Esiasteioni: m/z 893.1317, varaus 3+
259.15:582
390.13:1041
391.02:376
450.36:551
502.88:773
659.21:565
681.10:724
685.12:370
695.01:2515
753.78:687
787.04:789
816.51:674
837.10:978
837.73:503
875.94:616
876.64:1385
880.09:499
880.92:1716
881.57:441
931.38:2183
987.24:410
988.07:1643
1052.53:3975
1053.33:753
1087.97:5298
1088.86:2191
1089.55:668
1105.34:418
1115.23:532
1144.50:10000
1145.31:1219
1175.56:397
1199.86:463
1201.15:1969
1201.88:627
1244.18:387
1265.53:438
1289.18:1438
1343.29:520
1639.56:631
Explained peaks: 695.01: y12²⁺; 787.04: y14²⁺ +IA; 837.10: y15²⁺ +T; 880.92: y16²⁺ +S; 931.38: y17²⁺ +T; 988.07: y18²⁺ +L; 1052.53: y19²⁺ +E; 1087.97: y20²⁺ +A; 1144.50: y21²⁺ +L; 1201.15: y22²⁺ +I; 1265.53: y23²⁺ +E; 390.13: b3 +M(ox)EI; 1105.34: b10; 685.12: b6-H2O; 391.02: b3 M+1
Possible sequences:
1. M(ox)EILAELTSTIAAPREELSQYAPK | 0.99
Intensity explained: 65%
Taxon: Trichococcus patagoniensis
Neutral mass: 2676.373 Da
Order not shown by the fragments: I11-A12, A13-K24

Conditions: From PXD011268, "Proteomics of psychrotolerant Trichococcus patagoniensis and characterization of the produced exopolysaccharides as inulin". Sample origin: Trichococcus patagoniensis. The protease used was trypsin. Which instrument and fragmentation? LTQ Orbitrap and CID. Expect fragment mass errors of up to 0.5 m/z.